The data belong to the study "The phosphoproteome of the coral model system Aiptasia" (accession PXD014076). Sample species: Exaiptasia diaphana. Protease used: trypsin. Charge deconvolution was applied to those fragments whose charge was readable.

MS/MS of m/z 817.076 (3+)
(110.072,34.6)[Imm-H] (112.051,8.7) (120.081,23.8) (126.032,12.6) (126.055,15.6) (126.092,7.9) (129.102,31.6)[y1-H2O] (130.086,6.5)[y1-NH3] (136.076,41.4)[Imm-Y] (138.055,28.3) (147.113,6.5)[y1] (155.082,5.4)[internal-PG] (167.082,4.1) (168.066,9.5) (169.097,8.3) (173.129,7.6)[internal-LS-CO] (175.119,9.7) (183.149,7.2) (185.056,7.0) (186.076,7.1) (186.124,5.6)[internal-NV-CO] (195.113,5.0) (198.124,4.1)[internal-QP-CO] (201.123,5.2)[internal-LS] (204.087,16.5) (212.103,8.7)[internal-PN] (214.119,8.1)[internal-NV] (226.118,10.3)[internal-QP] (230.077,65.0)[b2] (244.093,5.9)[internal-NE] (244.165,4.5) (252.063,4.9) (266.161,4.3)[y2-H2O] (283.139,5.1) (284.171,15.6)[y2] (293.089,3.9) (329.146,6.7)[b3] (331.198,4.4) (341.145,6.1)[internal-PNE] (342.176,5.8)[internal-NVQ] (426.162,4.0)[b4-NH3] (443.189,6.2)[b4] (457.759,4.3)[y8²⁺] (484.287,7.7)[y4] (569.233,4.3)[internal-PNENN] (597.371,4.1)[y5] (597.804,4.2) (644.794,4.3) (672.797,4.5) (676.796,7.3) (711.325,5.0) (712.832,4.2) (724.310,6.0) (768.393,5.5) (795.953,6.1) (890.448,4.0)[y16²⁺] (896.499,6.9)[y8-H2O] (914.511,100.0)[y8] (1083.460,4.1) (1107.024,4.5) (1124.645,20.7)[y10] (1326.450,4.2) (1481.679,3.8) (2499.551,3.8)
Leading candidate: N[+0.9840]NVNVQPNENNSPIPGYLSLHK [45%] or NN[+0.9840]VNVQPNENNSPIPGYLSLHK [45%]
Localization is not certain.
Precursor neutral mass: 2448.206 Da